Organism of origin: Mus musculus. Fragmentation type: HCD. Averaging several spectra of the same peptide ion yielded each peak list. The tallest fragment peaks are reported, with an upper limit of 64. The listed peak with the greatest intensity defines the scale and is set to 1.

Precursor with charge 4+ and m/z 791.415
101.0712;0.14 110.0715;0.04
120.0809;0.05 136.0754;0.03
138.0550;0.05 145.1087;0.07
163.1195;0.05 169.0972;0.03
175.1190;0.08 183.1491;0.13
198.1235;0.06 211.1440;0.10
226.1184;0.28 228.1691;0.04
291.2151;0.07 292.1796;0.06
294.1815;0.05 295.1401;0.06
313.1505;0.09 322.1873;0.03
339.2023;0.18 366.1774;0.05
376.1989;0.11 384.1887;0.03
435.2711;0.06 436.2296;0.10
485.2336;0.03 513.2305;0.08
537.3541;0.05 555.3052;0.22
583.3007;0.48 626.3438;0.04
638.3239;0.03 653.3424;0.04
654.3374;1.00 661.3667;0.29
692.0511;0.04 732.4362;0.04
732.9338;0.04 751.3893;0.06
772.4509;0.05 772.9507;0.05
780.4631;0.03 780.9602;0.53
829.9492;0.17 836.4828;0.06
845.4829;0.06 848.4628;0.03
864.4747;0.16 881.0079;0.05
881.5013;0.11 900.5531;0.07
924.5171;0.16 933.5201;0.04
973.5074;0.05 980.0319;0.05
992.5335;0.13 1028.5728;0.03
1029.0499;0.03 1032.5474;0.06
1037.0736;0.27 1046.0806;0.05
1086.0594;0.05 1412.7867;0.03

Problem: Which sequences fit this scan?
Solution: [+144.1021]-FSGFAPLQPQSAEPPPRPK[+144.1021]T[+79.9663]PEIFR
Est. probability: 99%

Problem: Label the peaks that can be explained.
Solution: b5 654.3374; y12-H3PO4²⁺ 780.9602; b4 583.3007; y5 661.3667; internal QP 226.1184; y17-H3PO4²⁺ 1037.0736; a4 555.3052; internal PLQ 339.2023; y12²⁺ 829.9492; y15-H3PO4²⁺ 924.5171; b7 864.4747; Imm-Q 101.0712; b8 992.5335; internal PL-CO 183.1491; internal PL 211.1440; b3 436.2296; internal PQS 313.1505; y1 175.1190; internal PQSAE 513.2305; cleaved tag 145.1087; b1 292.1796; y13-H3PO4²⁺ 845.4829; internal QP-CO 198.1235; y3 435.2711; b6 751.3893; a7 836.4828; internal PQS-H2O 295.1401; y17²⁺ 1086.0594; y15²⁺ 973.5074; y14-H3PO4²⁺ 881.0079; Imm-F 120.0809; y11-H3PO4²⁺ iso1 732.9338; y11-H3PO4²⁺ 732.4362; a5 626.3438; internal PQSA 384.1887; internal AP 169.0972; y2 322.1873